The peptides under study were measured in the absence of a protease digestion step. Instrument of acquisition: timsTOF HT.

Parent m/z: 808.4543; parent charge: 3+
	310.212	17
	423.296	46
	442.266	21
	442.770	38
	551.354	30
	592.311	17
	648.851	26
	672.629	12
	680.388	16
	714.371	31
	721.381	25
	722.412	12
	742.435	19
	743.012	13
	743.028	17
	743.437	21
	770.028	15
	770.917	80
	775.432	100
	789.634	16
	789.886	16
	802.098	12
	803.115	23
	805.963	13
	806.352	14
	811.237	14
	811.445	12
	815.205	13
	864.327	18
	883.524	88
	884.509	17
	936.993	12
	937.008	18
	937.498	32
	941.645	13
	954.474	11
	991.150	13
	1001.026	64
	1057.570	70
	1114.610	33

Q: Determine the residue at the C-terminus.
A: Q, that is, glutamine.

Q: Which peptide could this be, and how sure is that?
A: VPLIQEMESRIMIPLKTSPLQ (confidence 98%)

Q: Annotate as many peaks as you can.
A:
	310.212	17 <b3>
	423.296	46 <b4>
	442.266	21 <y8 2+>
	442.770	38 <unassigned>
	551.354	30 <b5>
	592.311	17 <b10 2+>
	648.851	26 <b11 2+>
	672.629	12 <unassigned>
	680.388	16 <unassigned>
	714.371	31 <b12 2+>
	721.381	25 <unassigned>
	722.412	12 <unassigned>
	742.435	19 <y13 2+>
	743.012	13 <unassigned>
	743.028	17 <unassigned>
	743.437	21 <unassigned>
	770.028	15 <unassigned>
	770.917	80 <b13 2+>
	775.432	100 <y20 3+>
	789.634	16 <unassigned>
	789.886	16 <unassigned>
	802.098	12 <unassigned>
	803.115	23 <unassigned>
	805.963	13 <unassigned>
	806.352	14 <unassigned>
	811.237	14 <unassigned>
	811.445	12 <unassigned>
	815.205	13 <unassigned>
	864.327	18 <unassigned>
	883.524	88 <y8>
	884.509	17 <unassigned>
	936.993	12 <y16 2+>
	937.008	18 <unassigned>
	937.498	32 <unassigned>
	941.645	13 <unassigned>
	954.474	11 <unassigned>
	991.150	13 <unassigned>
	1001.026	64 <y17 2+>
	1057.570	70 <y18 2+>
	1114.610	33 <unassigned>